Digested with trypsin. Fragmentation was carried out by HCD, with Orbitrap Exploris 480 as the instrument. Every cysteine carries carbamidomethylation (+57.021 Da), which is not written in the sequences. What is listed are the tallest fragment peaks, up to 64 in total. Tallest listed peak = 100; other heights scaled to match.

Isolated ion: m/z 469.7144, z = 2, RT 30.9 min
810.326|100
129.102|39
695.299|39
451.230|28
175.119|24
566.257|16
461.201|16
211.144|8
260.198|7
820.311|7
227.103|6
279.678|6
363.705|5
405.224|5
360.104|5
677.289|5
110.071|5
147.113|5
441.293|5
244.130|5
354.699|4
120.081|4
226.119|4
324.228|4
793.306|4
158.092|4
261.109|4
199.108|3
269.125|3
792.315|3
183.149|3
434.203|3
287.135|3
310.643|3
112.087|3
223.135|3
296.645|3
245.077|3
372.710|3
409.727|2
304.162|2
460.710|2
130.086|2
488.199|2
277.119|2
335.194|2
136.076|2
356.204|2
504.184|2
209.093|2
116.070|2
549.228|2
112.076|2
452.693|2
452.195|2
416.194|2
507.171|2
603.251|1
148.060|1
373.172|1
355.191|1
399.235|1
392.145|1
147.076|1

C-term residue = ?
Arginine [R].

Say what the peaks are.
y1 +R = 175.119 | y2 +E = 304.162 | y3 +F = 451.230 | y4 +D = 566.257 | y5 +E = 695.299 | y6 +D = 810.326 | b2 +KD = 244.130 | b3 +E = 373.172 | b4 +D = 488.199 | y1-NH3 = 158.092 | y2-NH3 = 287.135 | y3-NH3 = 434.203 | y4-NH3 = 549.228 | y5-H2O = 677.289 | y6-H2O = 792.315 | y6-NH3 = 793.306 | b2-H2O = 226.119 | b2-NH3 = 227.103 | p-H2O^2+ = 460.710 | p-NH3^2+ = 461.201 | DE internal = 245.077 | FE internal = 277.119 | DED internal = 360.104 | EDF internal = 392.145 | DEDF internal = 507.171 | imm R-NH3 = 112.087 | imm F = 120.081

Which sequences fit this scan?
KDEDFER
Assignment confidence: high